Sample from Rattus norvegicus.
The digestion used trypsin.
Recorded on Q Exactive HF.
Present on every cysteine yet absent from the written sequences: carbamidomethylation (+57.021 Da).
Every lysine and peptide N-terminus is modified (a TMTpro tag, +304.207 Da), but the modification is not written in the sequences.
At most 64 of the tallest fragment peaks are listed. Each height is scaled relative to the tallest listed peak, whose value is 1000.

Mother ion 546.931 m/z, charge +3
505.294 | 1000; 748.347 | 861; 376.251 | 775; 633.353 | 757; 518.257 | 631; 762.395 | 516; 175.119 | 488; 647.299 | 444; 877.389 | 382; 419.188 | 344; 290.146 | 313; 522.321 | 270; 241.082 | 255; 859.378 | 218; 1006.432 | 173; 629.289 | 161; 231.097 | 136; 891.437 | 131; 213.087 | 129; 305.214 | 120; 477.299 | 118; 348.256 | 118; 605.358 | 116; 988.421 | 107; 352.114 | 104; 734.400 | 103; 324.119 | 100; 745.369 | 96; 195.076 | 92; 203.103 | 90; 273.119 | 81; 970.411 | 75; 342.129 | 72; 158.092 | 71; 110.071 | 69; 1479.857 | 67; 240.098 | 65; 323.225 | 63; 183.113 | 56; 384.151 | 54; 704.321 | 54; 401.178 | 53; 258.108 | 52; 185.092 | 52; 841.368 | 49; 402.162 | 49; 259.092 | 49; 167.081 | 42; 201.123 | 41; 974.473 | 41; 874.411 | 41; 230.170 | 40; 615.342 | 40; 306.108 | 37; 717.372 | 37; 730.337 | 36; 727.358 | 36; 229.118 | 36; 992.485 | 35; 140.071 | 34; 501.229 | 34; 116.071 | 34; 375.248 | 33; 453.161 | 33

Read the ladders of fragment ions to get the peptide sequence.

The precursor m/z of 546.931 at charge 3+ translates to a neutral mass of 1637.771 Da.

y series | from C-terminus | start H2O + H+ (19.018):
y1 175.119: +156.101 = R
y2 290.146: +115.027 = D
y3 419.188: +129.042 = E
y4 518.257: +99.069 = V
y5 647.299: +129.042 = E
y6 748.347: +101.048 = T
y7 877.389: +129.042 = E
y8 1006.432: +129.043 = E
From: last y ion; to: whole peptide (MH+); difference: 632.35 = a stretch of undetermined residues

b ladder as read from the N-terminus, with a proton (1.007) as the base:
b1 376.251: +375.244 = A with the terminal +304.21
b2 505.294: +129.043 = E
b3 633.353: +128.059 = Q
b4 762.395: +129.042 = E
b5 891.437: +129.042 = E
b6 992.485: +101.048 = T

Peptide: AEQEETEVEDR | calculated mass: 1637.771 Da.

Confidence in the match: 99%
Peak identities:
* 175.119 = y1
* 290.146 = y2
* 419.188 = y3
* 518.257 = y4
* 647.299 = y5
* 748.347 = y6
* 877.389 = y7
* 1006.432 = y8
* 376.251 = b1
* 505.294 = b2
* 633.353 = b3
* 762.395 = b4
* 891.437 = b5
* 992.485 = b6
* 158.092 = y1-NH3
* 273.119 = y2-NH3
* 401.178 = y3-H2O
* 402.162 = y3-NH3
* 501.229 = y4-NH3
* 629.289 = y5-H2O
* 730.337 = y6-H2O
* 859.378 = y7-H2O
* 988.421 = y8-H2O
* 615.342 = b3-H2O
* 745.369 = b4-NH3
* 874.411 = b5-NH3
* 974.473 = b6-H2O
* 348.256 = a1
* 477.299 = a2
* 605.358 = a3
* 734.400 = a4
* 201.123 = internal EV-CO
* 203.103 = internal ET-CO
* 213.087 = internal ET-H2O
* 229.118 = internal EV
* 231.097 = internal ET
* 240.098 = internal EQ-H2O
* 241.082 = internal EE-H2O
* 258.108 = internal EQ
* 259.092 = internal EE
* 305.214 = whole tag